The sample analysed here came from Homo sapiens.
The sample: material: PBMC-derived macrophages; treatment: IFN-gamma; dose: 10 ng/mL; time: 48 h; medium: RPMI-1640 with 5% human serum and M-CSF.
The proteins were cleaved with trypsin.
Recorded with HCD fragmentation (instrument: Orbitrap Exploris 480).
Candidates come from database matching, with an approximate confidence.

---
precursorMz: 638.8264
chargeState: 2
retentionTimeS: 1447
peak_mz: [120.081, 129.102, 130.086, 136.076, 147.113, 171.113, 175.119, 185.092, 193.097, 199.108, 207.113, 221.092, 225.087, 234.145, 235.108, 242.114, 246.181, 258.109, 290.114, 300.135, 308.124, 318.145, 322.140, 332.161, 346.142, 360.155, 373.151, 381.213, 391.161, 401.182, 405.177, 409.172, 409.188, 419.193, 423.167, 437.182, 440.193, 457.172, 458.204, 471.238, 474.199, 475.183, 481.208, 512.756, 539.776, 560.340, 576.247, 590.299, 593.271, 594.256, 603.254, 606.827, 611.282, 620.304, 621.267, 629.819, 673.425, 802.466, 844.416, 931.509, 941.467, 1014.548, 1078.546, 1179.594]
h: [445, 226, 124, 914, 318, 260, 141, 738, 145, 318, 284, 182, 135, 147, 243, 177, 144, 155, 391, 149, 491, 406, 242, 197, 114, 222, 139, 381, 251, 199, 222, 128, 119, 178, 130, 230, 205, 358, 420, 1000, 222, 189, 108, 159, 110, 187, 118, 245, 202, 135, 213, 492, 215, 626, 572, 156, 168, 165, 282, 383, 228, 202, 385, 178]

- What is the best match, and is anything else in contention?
  PTM(ox)EEITAAAVK
How sure: 0.99
Also possible: none

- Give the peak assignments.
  [(129.10, "y(1)-H2O"), (130.09, "y(1)-NH3"), (147.11, "y(1)"), (171.11, "a(2)"), (199.11, "b(2)"), (246.18, "y(2)"), (318.15, "a(3)"), (346.14, "b(3)"), (457.17, "b(4)-H2O"), (475.18, "b(4)"), (539.78, "y(10)++"), (560.34, "y(6)"), (590.30, "y(11)++"), (606.83, "precursor-CH4SO++"), (629.82, "precursor-H2O++"), (673.43, "y(7)"), (802.47, "y(8)"), (931.51, "y(9)"), (1014.55, "y(10)-CH4SO"), (1078.55, "y(10)"), (1179.59, "y(11)")]

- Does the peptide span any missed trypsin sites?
  Zero missed sites.

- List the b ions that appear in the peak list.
  b2, b3 and b4.

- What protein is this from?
  Antigen peptide transporter 1 (TAP1, Q03518), residues 607 to 618.

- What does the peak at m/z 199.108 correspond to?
  Assignment for m/z 199.108: b(2), i.e. the first 2 residues (PT), charge 1+.